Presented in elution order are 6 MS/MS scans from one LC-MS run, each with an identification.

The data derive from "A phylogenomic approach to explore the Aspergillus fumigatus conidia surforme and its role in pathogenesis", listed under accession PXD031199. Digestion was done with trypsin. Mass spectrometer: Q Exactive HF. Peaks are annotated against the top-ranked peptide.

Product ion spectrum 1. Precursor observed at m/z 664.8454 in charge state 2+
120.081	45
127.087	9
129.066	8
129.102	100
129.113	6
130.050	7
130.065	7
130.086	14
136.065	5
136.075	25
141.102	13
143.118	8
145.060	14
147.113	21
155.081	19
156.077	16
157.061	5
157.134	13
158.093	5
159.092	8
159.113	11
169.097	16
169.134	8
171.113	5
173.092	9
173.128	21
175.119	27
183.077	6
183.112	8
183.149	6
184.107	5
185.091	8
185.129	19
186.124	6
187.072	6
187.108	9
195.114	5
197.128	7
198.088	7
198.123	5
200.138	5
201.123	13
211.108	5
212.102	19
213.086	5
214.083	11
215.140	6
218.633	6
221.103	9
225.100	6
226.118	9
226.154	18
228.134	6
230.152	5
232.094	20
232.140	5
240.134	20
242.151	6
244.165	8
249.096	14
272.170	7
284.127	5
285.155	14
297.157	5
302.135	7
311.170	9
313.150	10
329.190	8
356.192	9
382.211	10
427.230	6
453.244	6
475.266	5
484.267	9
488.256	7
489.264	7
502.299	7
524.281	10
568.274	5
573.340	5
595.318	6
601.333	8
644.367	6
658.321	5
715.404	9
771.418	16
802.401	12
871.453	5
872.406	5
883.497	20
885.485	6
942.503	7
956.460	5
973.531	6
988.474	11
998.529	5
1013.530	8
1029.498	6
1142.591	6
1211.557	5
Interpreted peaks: 147.113 [y1] | 502.299 [y6] | 573.340 [y7] | 644.367 [y8] | 715.404 [y9] | 883.497 [y11] | 998.529 [y12] | 145.060 [b2] | 232.094 [b3] | 129.102 [y1-18] | 130.086 [y1-17] | 200.138 [y2-18] | 201.123 [y2-17] | 214.083 [b3-18] | 313.150 [b4-18]
Best match: SGSVDPAAAAAAAAAK
Estimated confidence: fairly confident, 90%

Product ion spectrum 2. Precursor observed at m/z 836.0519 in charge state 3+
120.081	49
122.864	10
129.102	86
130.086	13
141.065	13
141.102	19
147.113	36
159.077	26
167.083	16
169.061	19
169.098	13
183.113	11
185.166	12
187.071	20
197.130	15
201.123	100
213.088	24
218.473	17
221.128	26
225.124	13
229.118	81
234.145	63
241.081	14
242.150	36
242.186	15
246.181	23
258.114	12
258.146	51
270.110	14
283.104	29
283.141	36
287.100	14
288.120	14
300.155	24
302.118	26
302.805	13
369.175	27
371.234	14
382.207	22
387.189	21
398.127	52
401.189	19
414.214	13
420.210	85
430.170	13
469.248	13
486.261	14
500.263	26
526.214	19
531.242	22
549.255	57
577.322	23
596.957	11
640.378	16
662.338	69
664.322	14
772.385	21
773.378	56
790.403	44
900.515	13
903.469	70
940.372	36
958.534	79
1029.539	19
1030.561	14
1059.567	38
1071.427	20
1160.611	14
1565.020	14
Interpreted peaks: 147.113 [y1] | 234.145 [y2] | 420.210 [y4] | 549.255 [y5] | 662.338 [y6] | 790.403 [y7] | 903.469 [y8] | 1059.567 [y10] | 1160.611 [y11] | 187.071 [b2] | 129.102 [y1-18] | 130.086 [y1-17] | 531.242 [y5-18] | 772.385 [y7-18] | 773.378 [y7-17] | 387.189 [y7-17(2+)] | 169.061 [b2-18] | 283.104 [b3-18] | 398.127 [b4-18] | 940.372 [b8-18] | 1071.427 [b9-18] | 159.077 [a2] | 201.123 [internal DL-28] | 229.118 [internal DL] | 242.150 [internal IQ] | 258.146 [internal TGV] | 270.110 [internal ETG-18] | 287.100 [internal GND] | 288.120 [internal ETG] | 300.155 [internal LEG] | 414.214 [internal LYH] | 430.170 [internal YHE]
Best match: EGNDLYHEMQETGVIQLEGESK
Estimated confidence: fairly confident, 90%

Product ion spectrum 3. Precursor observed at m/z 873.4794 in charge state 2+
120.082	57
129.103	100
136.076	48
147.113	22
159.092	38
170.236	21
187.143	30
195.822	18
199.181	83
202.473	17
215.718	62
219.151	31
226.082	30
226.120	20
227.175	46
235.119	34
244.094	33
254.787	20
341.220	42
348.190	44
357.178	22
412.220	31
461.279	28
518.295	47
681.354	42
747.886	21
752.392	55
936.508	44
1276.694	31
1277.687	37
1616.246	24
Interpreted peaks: 147.113 [y1] | 348.190 [y4] | 461.279 [y5] | 518.295 [y6] | 681.354 [y7] | 752.392 [y8] | 936.508 [y10] | 1276.694 [y14] | 227.175 [b2] | 341.220 [b3] | 129.103 [y1-18] | 199.181 [a2] | 226.082 [internal NE-18] | 244.094 [internal NE] | 357.178 [internal INE] | 412.220 [internal PTAAA] | 136.076 [immonium Y] | 1277.687 [y14 isotope]
Best match: IINEPTAAAIAYGLGSGK
Estimated confidence: confident, 99%

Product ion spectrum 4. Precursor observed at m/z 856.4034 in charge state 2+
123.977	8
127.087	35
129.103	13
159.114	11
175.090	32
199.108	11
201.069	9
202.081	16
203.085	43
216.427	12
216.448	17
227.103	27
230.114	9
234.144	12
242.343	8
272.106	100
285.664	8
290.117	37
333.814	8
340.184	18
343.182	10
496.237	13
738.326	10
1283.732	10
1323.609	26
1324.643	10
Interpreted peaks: 234.144 [y2] | 496.237 [y4] | 1323.609 [y11] | 203.085 [b2] | 290.117 [b3] | 129.103 [y1-18] | 738.326 [y6-17] | 272.106 [b3-18] | 175.090 [a2] | 199.108 [internal PE-28] | 227.103 [internal PE] | 230.114 [internal TQ] | 340.184 [internal PEL]
Best match: AMSVPELTQQMFDSK
Estimated confidence: fairly confident, 90%

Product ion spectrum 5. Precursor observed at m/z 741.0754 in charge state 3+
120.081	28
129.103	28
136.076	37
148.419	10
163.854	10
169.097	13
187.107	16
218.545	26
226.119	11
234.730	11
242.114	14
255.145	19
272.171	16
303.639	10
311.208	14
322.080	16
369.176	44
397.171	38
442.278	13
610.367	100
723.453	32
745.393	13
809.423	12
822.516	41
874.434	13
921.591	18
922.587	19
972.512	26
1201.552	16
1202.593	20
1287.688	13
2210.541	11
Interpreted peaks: 272.171 [y2] | 442.278 [y4] | 610.367 [y6] | 723.453 [y7] | 822.516 [y8] | 921.591 [y9] | 1201.552 [b12] | 255.145 [y2-17] | 809.423 [b8-18] | 226.119 [internal PAG] | 922.587 [y9 isotope]
Best match: DDGLKNALTGTDVVVIPAGIPR
Estimated confidence: fairly confident, 90%

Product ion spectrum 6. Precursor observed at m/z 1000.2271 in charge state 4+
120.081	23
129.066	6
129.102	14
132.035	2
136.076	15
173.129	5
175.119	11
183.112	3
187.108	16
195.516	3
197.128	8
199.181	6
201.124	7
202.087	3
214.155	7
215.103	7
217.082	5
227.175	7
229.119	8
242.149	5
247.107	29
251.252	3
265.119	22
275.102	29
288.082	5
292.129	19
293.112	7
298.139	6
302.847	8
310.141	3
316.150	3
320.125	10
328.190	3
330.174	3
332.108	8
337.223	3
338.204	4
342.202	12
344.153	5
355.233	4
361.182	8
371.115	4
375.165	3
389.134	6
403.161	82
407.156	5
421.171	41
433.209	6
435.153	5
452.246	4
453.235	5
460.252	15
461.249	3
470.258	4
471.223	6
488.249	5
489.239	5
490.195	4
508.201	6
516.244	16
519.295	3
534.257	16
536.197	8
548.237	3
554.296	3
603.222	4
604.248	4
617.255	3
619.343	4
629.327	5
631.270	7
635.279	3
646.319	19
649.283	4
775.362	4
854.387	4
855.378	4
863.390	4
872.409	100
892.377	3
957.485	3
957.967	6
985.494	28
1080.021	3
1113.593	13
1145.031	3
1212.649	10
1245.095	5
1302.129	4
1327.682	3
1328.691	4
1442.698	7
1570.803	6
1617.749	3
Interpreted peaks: 175.119 [y1] | 361.182 [y3] | 460.252 [y4] | 646.319 [y6] | 775.362 [y7] | 872.409 [y8] | 985.494 [y9] | 1113.593 [y10] | 1212.649 [y11] | 1327.682 [y12] | 1442.698 [y13] | 1570.803 [y14] | 957.485 [y18(2+)] | 1145.031 [y21(2+)] | 1245.095 [y23(2+)] | 293.112 [b2] | 421.171 [b3] | 534.257 [b4] | 344.153 [y3-17] | 854.387 [y8-18] | 855.378 [y8-17] | 275.102 [b2-18] | 403.161 [b3-18] | 516.244 [b4-18] | 629.327 [b5-18] | 265.119 [a2] | 129.066 [internal AG] | 173.129 [internal VT-28] | 183.112 [internal VT-18] | 187.108 [internal DV-28] | 199.181 [internal LL-28] | 201.124 [internal VT] | 214.155 [internal QL-28] | 215.103 [internal DV] | 217.082 [internal TD] | 227.175 [internal LL] | 229.119 [internal LD] | 242.149 [internal QL] | 288.082 [internal DDG] | 292.129 [internal YQ] | 298.139 [internal DVT-18] | 316.150 [internal DVT] | 320.125 [internal DGF] | 332.108 [internal TDD] | 342.202 [internal LLD] | 355.233 [internal QLL] | 433.209 [internal DGFL] | 435.153 [internal DDGF] | 470.258 [internal QLLD] | 120.081 [immonium F] | 136.076 [immonium Y] | 1328.691 [y12 isotope]
Best match: EYQLLDVTDDGFLSLMDEAGNTKDDVKLPEGEVGER
Estimated confidence: confident, 99%